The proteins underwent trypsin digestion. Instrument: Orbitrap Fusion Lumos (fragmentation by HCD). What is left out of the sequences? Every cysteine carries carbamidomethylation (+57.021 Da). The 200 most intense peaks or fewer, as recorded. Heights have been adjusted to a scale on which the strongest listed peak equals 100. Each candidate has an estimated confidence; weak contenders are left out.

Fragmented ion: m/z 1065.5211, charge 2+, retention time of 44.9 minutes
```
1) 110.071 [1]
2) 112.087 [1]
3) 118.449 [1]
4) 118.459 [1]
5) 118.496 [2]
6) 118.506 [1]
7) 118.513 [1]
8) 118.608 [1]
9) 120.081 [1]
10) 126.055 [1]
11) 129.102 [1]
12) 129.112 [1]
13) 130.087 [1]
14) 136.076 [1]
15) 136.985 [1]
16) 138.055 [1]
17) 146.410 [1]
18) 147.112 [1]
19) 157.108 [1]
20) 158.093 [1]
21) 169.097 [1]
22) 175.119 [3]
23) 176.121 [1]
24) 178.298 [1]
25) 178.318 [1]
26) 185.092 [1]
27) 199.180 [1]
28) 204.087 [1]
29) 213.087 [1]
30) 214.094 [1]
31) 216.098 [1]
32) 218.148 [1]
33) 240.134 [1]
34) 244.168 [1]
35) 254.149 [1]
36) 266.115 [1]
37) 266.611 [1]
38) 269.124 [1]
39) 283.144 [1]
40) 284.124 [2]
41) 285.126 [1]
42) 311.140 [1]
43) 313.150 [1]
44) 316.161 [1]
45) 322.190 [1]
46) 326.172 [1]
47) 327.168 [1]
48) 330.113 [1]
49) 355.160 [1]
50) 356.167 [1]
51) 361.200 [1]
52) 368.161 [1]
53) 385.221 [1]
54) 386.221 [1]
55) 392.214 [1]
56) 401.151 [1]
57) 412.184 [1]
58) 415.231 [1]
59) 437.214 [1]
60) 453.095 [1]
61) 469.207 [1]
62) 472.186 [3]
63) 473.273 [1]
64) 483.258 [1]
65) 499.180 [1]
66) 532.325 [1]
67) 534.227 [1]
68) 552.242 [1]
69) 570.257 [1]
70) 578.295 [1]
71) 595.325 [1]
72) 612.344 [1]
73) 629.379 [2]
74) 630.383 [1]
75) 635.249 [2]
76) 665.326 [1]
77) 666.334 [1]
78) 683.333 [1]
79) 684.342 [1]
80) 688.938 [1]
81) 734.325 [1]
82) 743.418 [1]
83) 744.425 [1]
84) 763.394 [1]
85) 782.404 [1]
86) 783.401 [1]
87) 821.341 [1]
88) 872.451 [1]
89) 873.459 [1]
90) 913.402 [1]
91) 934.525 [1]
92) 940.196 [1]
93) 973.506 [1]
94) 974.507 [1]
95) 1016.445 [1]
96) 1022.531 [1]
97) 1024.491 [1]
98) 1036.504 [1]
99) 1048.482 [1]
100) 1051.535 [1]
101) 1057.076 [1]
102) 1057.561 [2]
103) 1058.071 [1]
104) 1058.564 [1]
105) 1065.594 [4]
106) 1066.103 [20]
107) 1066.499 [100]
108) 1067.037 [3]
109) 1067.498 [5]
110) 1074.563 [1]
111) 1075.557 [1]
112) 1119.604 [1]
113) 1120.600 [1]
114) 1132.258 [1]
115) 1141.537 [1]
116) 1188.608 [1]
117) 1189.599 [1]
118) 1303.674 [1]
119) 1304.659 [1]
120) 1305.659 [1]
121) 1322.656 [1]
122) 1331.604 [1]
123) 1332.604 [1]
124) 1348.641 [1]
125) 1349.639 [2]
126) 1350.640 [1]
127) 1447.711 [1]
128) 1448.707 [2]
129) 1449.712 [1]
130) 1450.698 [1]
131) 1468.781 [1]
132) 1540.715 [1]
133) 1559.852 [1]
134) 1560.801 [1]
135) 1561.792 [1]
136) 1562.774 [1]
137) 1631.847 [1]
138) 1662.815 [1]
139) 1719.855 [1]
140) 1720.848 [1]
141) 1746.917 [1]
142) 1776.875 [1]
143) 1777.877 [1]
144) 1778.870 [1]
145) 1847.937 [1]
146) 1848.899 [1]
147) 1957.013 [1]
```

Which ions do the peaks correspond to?
175.12  y1 +R
322.19  y2 +F
532.33  y4 +PL
629.38  y5 +P
743.42  y6 +N
872.45  y7 +E
973.51  y8 +T
1074.56  y9 +T
1188.61  y10 +N
1348.64  y11 +C
1447.71  y12 +V
1560.80  y13 +L
213.09  b2 +DP
284.12  b3 +A
355.16  b4 +A
412.18  b5 +G
469.21  b6 +G
570.26  b7 +T
683.33  b8 +L
782.40  b9 +V
157.11  y1-18
158.09  y1-17
612.34  y5-17
1331.60  y11-17
266.12  b3-18
552.24  b7-18
665.33  b8-18
185.09  a2
327.17  a4
216.10  int GGT
240.13  int PAA
112.09  R-17 immonium
120.08  F immonium
176.12  y1 13C
285.13  b3 13C
356.17  b4 13C
630.38  y5 13C
684.34  b8 13C
744.43  y6 13C
873.46  y7 13C
974.51  y8 13C
1332.60  y11-17 13C

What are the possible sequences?
DPAAGGTLVCNTTENPPLFR
Chance of being right: 99%

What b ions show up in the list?
b2, b3, b4, b5, b6, b7, b8 and b9.

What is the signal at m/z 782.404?
The signal at m/z 782.404 corresponds to b9, namely the first 9 residues (DPAAGGTLV), charge 1+.

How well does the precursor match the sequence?
The error is +3.0 ppm, given a calculated m/z of 1065.5179.